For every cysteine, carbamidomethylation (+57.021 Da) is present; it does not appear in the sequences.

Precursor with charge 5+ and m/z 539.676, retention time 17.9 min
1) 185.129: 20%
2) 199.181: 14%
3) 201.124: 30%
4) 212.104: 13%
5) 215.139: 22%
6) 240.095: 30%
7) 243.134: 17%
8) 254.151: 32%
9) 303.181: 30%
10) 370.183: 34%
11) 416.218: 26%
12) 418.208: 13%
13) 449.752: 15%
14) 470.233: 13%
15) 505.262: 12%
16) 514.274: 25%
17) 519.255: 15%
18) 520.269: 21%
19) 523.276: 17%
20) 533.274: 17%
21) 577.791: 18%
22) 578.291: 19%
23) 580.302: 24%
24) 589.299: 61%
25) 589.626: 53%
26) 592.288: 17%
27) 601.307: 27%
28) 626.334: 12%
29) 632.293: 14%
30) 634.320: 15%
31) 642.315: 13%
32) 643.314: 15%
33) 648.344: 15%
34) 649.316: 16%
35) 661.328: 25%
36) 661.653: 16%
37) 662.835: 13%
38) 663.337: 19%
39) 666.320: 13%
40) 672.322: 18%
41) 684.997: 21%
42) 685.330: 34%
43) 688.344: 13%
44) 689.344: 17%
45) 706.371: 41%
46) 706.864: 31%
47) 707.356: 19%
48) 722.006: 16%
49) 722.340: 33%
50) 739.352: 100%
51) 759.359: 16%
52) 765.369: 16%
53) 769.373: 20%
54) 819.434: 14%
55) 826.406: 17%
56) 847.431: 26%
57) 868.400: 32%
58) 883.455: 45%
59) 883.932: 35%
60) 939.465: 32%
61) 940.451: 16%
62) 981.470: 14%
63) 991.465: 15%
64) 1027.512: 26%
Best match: VTALEQASEPPRPAEHLEPSHDAGR
Reliability: strong
Modified residues: none | Chemical formula: C114H180N36O40 | Calculated monoisotopic mass: 2693.3158 Da | Bond coverage: 9 of 24 | Source protein: Multimerin-2 (MMRN2, Q9H8L6) | Location: 662-686 | Neutral mass: 2693.344 Da | Residues the ladder does not order: V1-T2, A3-Q6, S8-E9, P10-H16, P19-H21, A23-R25
Fragment assignments:
201.124	b2
254.151	b3-H2O
303.181	y3
370.183	y7++
418.208	y4
589.299	y16+++
661.328	y18+++
684.997	y19+++
685.330	y19+++ iso1
722.340	y7-NH3
739.352	y7
826.406	y15-NH3++
868.400	y8
883.455	y16++
939.465	y17-NH3++
981.470	y9
991.465	y18++

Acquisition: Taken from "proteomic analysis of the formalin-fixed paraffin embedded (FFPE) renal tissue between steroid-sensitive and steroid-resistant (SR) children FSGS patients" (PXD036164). Sample species: Homo sapiens. Sample conditions: material: kidney biopsy, formalin-fixed paraffin-embedded; clinical group: focal segmental glomerulosclerosis (children). Cleaved with trypsin. Acquired on Q Exactive HF with HCD.